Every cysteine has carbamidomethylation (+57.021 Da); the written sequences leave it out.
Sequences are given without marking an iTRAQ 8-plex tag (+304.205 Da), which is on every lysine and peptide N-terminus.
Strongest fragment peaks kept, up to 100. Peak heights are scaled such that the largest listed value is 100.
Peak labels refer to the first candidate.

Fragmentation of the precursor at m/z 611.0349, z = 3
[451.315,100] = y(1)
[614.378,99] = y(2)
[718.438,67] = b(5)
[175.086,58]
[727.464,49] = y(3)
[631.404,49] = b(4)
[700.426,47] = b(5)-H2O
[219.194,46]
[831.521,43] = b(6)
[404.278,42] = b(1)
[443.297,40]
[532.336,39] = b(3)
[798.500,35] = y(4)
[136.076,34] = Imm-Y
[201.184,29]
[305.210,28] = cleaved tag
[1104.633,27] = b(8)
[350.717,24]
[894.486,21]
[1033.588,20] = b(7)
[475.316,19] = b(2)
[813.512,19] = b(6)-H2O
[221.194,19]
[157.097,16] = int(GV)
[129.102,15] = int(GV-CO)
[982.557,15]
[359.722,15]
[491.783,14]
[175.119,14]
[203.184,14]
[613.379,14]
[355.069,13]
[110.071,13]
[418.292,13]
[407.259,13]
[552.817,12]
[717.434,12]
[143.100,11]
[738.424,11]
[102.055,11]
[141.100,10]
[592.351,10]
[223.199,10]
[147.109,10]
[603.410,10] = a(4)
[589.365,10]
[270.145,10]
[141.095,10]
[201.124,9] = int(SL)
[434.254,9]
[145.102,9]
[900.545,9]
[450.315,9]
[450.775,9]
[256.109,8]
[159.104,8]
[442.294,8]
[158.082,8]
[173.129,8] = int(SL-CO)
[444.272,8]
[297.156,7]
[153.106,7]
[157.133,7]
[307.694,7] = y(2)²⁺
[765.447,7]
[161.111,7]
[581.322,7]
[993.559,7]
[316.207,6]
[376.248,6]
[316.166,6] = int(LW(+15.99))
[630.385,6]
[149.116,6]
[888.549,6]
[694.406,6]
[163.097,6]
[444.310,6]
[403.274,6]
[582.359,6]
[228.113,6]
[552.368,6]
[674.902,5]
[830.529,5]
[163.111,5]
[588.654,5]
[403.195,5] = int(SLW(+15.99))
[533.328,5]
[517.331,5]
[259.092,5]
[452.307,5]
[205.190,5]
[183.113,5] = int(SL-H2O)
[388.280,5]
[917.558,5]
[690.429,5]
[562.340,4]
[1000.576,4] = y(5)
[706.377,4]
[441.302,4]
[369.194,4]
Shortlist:
  VAGVSLW(+15.99)ALYK	fairly confident
Modified residues: oxidation on W7
Error: -2.0 ppm
Protein match: 40S ribosomal protein S23 (PTTT1_LOCUS29225, A0A8J9S7H6)
Protein positions: 125-135
Taxon: Phaeodactylum tricornutum
Residues the ladder does not order: none

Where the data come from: The sample material stems from Phaeodactylum tricornutum. The sample: material: cells. Digested with trypsin. Spectrometer: LTQ Orbitrap Velos.